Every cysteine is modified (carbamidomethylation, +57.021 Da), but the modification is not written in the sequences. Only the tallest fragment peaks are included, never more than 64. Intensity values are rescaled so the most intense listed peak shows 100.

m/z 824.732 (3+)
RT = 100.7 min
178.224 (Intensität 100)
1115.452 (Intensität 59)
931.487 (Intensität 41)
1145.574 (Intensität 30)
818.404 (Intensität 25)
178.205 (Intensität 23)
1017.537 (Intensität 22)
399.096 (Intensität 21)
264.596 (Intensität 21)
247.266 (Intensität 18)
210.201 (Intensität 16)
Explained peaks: 1115.45 y9 | 818.40 b6 | 931.49 b7 | 1145.57 b9
Top hit: LK[+114.0429]AEDFIVDVINMDYGMQEK
How sure: 60%
Precursor neutral mass: 2471.174 Da

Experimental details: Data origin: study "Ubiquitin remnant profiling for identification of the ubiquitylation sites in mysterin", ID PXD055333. Taxon: Homo sapiens. Recorded for this sample: strain: HEK293T; material: cells; genotype: mysterin ATPase mutant (K2426A/K2775A) overexpression; extract: K-ε-GG ubiquitin remnant peptide enrichment. Enzyme used for proteolysis: trypsin. Peptides were fragmented with HCD and the spectra were recorded on Orbitrap Fusion Lumos.